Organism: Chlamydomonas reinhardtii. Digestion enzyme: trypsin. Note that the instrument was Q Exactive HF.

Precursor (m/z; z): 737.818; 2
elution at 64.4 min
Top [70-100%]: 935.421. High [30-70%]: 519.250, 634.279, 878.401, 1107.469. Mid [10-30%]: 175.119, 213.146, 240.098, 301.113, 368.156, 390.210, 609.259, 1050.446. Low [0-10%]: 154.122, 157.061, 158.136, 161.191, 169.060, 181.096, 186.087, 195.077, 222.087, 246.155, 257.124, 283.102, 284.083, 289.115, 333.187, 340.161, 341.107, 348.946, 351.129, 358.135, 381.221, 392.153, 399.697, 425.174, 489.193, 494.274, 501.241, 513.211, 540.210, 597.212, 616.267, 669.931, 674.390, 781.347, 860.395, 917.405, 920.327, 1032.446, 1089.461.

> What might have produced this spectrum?
1. (pyro)-QQQGDGPFDEGSAR (confident, 99%)

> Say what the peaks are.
[(175.119, "y1 +R"), (246.155, "y2 +A"), (333.187, "y3 +S"), (390.210, "y4 +G"), (519.250, "y5 +E"), (634.279, "y6 +D"), (781.347, "y7 +F"), (878.401, "y8 +P"), (935.421, "y9 +G"), (1050.446, "y10 +D"), (1107.469, "y11 +G"), (240.098, "b2 +(pyro)-QQ"), (368.156, "b3 +Q"), (425.174, "b4 +G"), (540.210, "b5 +D"), (501.241, "y5-H2O"), (616.267, "y6-H2O"), (860.395, "y8-H2O"), (917.405, "y9-H2O"), (1032.446, "y10-H2O"), (1089.461, "y11-H2O"), (609.259, "y12-H2O++"), (222.087, "b2-H2O"), (351.129, "b3-NH3"), (340.161, "a3"), (186.087, "internal-QG"), (257.124, "internal-QQ"), (301.113, "internal-QGD"), (358.135, "internal-QGDG")]

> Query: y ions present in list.
y1, y2, y3, y4, y5, y6, y7, y8, y9, y10 and y11.

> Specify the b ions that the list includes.
b2, b3, b4 and b5.